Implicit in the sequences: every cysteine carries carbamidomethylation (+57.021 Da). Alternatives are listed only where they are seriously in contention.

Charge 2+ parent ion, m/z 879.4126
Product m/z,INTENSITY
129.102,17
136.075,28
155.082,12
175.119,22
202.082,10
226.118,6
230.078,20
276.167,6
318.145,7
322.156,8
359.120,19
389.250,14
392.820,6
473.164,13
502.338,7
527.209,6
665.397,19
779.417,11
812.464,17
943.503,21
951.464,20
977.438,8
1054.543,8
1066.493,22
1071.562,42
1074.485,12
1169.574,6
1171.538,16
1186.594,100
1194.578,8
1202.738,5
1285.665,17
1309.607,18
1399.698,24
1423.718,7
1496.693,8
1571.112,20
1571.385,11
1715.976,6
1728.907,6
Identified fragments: y1 at 175.12, y2 at 276.17, y3 at 389.25, y4 at 502.34, y5 at 665.40, y6 at 812.46, y7 at 943.50, y8 at 1071.56, y9 at 1186.59, y10 at 1285.67, y11 at 1399.70, b2 at 230.08, b3 at 359.12, b4 at 473.16, y8-NH3 at 1054.54, y9-NH3 at 1169.57, a2 at 202.08, immonium Y at 136.08
Proposed sequence: NDENVDQMFYIITR, 99%
Mods: none
Chemical formula: C76H116N20O26S
Calculated mass: 1756.8090 Da
Precursor mass error: +0.9 ppm
Cleavages seen: 12 of 13
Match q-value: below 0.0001
Precursor neutral mass: 1756.811 Da
Order not fixed by the main ion series: N1-D2

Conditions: The sample originates from Schistosoma mansoni. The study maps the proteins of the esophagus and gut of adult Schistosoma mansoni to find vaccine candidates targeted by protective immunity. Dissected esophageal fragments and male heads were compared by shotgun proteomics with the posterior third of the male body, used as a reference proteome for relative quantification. Sample conditions: material: esophageal fragment; time: adult, 45 days after mouse infection. enzyme=trypsin.